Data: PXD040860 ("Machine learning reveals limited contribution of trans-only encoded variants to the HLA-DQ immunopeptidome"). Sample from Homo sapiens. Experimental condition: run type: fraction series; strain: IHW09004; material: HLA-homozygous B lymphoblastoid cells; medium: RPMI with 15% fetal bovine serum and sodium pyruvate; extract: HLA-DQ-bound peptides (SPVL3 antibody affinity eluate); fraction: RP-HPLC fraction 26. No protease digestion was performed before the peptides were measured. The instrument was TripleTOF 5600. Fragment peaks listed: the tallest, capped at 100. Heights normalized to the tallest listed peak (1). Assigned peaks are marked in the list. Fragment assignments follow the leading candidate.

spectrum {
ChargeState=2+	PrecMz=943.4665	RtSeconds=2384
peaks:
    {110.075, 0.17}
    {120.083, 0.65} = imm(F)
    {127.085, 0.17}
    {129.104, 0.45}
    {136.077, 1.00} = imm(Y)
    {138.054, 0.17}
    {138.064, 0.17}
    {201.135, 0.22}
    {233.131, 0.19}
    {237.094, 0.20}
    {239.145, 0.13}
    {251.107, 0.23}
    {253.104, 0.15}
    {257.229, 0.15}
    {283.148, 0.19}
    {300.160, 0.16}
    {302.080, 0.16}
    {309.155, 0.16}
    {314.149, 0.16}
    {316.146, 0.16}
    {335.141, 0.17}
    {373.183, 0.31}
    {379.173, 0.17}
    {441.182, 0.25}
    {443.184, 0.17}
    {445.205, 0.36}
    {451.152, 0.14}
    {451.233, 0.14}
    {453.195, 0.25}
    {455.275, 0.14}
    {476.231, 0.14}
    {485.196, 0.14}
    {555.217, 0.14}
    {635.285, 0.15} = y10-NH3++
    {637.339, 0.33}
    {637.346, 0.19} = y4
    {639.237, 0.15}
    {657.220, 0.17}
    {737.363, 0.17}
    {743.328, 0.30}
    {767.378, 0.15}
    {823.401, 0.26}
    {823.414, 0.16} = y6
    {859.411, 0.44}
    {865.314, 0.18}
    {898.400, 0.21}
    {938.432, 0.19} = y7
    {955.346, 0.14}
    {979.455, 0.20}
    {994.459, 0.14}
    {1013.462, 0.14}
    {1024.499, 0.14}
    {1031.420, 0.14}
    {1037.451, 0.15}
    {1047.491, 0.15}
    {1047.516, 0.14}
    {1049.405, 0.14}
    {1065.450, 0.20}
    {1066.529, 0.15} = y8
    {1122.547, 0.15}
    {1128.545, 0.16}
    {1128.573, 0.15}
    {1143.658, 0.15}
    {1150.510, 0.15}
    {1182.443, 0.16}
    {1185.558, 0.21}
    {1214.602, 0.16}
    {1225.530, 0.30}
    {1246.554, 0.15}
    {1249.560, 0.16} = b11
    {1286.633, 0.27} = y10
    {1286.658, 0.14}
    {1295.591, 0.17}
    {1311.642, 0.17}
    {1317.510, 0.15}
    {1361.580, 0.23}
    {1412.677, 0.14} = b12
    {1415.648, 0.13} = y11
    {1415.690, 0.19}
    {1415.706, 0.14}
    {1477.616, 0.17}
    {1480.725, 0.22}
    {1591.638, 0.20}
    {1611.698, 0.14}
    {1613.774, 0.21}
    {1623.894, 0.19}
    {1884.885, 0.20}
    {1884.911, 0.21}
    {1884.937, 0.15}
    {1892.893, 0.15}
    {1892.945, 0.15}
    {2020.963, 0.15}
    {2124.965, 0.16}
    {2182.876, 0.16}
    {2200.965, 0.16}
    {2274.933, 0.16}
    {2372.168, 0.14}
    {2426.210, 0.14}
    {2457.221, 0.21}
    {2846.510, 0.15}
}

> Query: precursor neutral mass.
It comes to 1884.918 Da, via (m/z − 1.00728) × 2.

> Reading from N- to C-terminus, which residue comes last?
R (arginine).

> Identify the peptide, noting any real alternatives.
(pyro)-QLFVEGYKDADYWLR
ID confidence: very strong

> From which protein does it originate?
Phosphatidylinositol 4-kinase type 2-alpha (PI4K2A, Q9BTU6), residues 261 to 275.

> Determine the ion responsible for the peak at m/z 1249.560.
The signal at m/z 1249.560 is annotated b11: the first 11 residues (QLFVEGYKDAD), charge 1+.

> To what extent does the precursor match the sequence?
Calculated m/z: 943.4596; error: +7.3 ppm.